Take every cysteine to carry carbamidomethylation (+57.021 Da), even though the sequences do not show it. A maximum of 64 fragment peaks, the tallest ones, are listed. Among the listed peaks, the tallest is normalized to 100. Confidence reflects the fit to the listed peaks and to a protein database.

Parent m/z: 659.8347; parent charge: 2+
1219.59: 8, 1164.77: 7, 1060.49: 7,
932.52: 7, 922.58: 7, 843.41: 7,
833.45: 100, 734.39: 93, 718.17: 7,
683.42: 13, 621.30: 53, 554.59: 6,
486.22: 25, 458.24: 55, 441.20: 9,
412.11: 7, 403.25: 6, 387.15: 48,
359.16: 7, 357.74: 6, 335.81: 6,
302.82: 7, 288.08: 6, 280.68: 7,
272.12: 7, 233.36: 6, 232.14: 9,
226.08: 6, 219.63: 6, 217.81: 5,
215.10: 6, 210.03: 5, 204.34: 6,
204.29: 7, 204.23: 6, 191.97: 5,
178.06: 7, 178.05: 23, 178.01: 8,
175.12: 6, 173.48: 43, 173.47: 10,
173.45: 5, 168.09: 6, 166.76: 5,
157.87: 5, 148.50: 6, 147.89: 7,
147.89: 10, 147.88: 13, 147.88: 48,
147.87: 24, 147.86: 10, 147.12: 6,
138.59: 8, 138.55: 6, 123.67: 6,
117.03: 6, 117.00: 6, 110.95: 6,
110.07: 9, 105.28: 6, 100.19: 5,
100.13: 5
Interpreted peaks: y1+ 175.12; y2+ 232.14; y4+ 458.24; y5+ 621.30; y6+ 734.39; y7+ 833.45; y8+ 932.52; y11+ 1219.59; b3+ 272.12; b4+ 387.15; b5+ 486.22; a4+ 359.16; DV internal 215.10; GDD internal 288.08
First choice: VGDDVVLYPEGR
Estimated confidence: confident
Molecular formula: C58H91N15O20 | Error: -1.2 ppm | Share of listed intensity explained: 48% | Species: Nitratidesulfovibrio vulgaris | Precursor neutral mass: 1317.655 Da | Residues whose order the peaks leave open: G2-D3, P9-E10

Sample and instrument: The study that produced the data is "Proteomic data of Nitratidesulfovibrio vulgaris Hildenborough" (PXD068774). The sample analysed here came from Nitratidesulfovibrio vulgaris str. Hildenborough. Sample details: strain: Hildenborough DSM 644; material: whole cell pellet; treatment: no sulfamethoxazole; dose: 0 µM; medium: hydrogen, acetate, sulfate; time: day 31, late stationary phase; extract: tryptic digest of crude extract. Protease for the digest: trypsin. Acquired on Orbitrap Fusion with HCD.